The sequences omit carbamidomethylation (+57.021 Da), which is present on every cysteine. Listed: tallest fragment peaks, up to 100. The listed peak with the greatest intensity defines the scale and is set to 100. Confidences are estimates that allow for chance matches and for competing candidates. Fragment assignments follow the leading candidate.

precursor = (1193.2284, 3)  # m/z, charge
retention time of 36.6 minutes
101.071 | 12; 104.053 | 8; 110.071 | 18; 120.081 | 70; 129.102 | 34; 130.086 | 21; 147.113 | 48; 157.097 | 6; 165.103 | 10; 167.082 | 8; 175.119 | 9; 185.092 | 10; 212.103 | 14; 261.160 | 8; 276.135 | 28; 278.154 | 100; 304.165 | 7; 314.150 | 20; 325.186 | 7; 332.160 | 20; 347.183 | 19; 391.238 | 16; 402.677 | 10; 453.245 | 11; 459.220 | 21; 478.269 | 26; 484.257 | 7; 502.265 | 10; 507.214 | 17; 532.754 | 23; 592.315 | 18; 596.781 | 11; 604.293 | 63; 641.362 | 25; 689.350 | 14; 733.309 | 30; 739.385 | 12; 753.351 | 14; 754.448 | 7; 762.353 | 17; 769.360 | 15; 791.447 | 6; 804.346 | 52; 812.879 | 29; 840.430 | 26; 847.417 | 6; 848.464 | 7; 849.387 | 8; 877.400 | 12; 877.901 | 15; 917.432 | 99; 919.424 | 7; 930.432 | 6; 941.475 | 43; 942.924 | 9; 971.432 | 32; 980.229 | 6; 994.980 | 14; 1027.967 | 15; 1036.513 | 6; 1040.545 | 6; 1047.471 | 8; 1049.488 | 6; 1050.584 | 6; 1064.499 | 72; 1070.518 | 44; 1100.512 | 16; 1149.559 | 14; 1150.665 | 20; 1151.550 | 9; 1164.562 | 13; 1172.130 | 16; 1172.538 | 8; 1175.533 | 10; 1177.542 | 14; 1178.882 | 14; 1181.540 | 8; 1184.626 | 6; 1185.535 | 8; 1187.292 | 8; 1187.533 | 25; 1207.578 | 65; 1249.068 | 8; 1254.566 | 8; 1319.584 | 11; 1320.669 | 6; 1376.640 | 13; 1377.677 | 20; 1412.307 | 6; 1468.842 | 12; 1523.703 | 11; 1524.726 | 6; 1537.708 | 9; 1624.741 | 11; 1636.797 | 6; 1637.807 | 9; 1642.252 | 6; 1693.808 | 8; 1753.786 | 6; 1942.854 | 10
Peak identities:
mz,ion
147.113,y1
278.154,y2
391.238,y3
478.269,y4
592.315,y5
739.385,y6
840.430,y7
941.475,y8
1070.518,y9
1207.578,y10
604.293,y10^2
1320.669,y11
1377.677,y12
689.350,y12^2
1537.708,y13
769.360,y13^2
1624.741,y14
812.879,y14^2
1753.786,y15
877.400,y15^2
942.924,y16^2
971.432,y17^2
1027.967,y18^2
347.183,b2
507.214,b3
733.309,b5
804.346,b6
402.677,b6^2
917.432,b7
459.220,b7^2
1064.499,b8
532.754,b8^2
596.781,b9^2
1376.640,b11
1523.703,b12
762.353,b12^2
1636.797,b13
1693.808,b14
847.417,b14^2
1254.566,b21^2
129.102,y1-H2O
130.086,y1-NH3
1249.068,y22-NH3^2
1047.471,b8-NH3
1175.533,b9-NH3
753.351,b12-H2O^2
1642.252,b28-NH3^2
1187.533,precursor-NH3^3
157.097,internal PS-CO
167.082,internal PS-H2O
185.092,internal PS
261.160,internal LF
276.135,internal FQ
314.150,internal PSF-H2O
332.160,internal PSF
502.265,internal PSFLG
101.071,imm. Q
104.053,imm. M
110.071,imm. H
120.081,imm. F
877.901,y15^2 13C
1637.807,b13 13C
Call: [Carbamyl]-FRCPEALFQPSFLGMESCGIHETTFNSIMK (99%)
Calculated monoisotopic mass: 3576.6298 Da
Mass error: +9.4 ppm
Matched intensity: 79%
Bonds covered: 26 of 29

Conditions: The material is from Homo sapiens. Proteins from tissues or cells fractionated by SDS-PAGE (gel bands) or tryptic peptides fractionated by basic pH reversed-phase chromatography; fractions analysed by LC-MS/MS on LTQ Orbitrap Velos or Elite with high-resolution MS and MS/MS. The sample: clinical group: histologically normal; time: fetal; material: ovary; extract: basic reversed-phase peptide fractionation; method: basic reversed-phase fractionation, LTQ Orbitrap Velos; fraction: 02. Cleavage enzyme: trypsin. The spectra were recorded with HCD fragmentation.